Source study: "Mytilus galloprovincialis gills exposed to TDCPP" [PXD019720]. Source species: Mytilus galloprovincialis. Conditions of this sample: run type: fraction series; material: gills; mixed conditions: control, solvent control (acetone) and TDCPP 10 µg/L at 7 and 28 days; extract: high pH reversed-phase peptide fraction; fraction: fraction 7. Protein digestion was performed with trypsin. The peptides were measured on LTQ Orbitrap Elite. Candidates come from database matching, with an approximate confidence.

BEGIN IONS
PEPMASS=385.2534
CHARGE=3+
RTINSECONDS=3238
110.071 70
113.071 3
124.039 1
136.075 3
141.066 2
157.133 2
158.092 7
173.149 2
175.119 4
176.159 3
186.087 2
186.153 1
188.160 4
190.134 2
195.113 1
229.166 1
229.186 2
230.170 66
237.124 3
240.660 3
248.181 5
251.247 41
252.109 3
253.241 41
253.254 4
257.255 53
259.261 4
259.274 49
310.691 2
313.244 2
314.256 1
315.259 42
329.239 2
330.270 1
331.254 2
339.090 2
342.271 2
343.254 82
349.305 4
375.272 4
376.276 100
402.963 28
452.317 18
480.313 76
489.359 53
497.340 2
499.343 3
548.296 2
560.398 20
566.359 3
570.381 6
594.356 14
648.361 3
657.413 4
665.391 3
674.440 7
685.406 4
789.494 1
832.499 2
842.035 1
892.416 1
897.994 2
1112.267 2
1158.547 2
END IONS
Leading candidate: [TMT6plex]-HIGGLAK[TMT6plex]
ID confidence: doubtful
Other contenders: [TMT6plex]-HIGGALK[TMT6plex], doubtful
Precursor neutral mass: 1152.738 Da
Interpreted peaks, taking the likeliest candidate: immonium H 110.071; intact tag 230.170; b(2)^2+ 240.660; y(1) 376.276; a(2) 452.317; b(2) 480.313; y(3) 560.398; a(4) 566.359; b(4) 594.356; y(5)-NH3 657.413; y(5) 674.440